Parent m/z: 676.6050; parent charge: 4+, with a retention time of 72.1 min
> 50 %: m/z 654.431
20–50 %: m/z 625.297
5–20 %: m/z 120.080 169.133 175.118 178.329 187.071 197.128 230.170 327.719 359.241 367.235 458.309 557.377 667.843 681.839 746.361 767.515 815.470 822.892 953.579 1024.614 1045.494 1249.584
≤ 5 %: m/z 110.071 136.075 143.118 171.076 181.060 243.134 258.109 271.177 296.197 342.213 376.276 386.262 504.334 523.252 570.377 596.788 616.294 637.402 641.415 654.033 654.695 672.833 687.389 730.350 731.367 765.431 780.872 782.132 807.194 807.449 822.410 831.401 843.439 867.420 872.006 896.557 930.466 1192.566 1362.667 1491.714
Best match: [TMT6plex]-FSHELSDFGLESTAGEIPVVAIR
Confidence in the match: 90%
PTMs: a TMT 6/10/11-plex tag on the N-terminus
Elemental formula: C119[13C]4H192N29[15N]O38
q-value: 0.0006
Protein: Protein disulfide-isomerase A3 (PDIA3, P30101)
Organism: Homo sapiens
Peptide ends: one end was not made by the enzyme
Stretches of unproven order: F1-D7, S12-T13, A21-I22
Assignments: immonium H (110.07) | immonium F (120.08) | internal PV-CO (169.13) | y1 (175.12) | internal GE (187.07) | internal PV (197.13) | tag ion (230.17) | internal EL (243.13) | internal AGE (258.11) | y2-NH3 (271.18) | internal PVV (296.20) | y6²⁺ (327.72) | y3-NH3 (342.21) | y3 (359.24) | internal PVVA (367.24) | y4 (458.31) | b7²⁺ (523.25) | y5 (557.38) | b8²⁺ (596.79) | b9-H2O²⁺ (616.29) | b9²⁺ (625.30) | y6-NH3 (637.40) | y6 (654.43) | b10-H2O²⁺ (672.83) | b10²⁺ (681.84) | b11²⁺ (746.36) | y7 (767.52) | b12-H2O²⁺ (780.87) | b13-H2O²⁺ (831.40) | y8 (896.56) | y9 (953.58) | y10 (1024.61) | b8 (1192.57) | b9 (1249.58) | b10 (1362.67) | b11 (1491.71)

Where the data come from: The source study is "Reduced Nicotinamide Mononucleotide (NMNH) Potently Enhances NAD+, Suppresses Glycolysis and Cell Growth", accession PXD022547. Taxonomy: Homo sapiens. Conditions of this sample: material: cultured cells. Digest: trypsin. These are HCD spectra acquired on Orbitrap Fusion Lumos.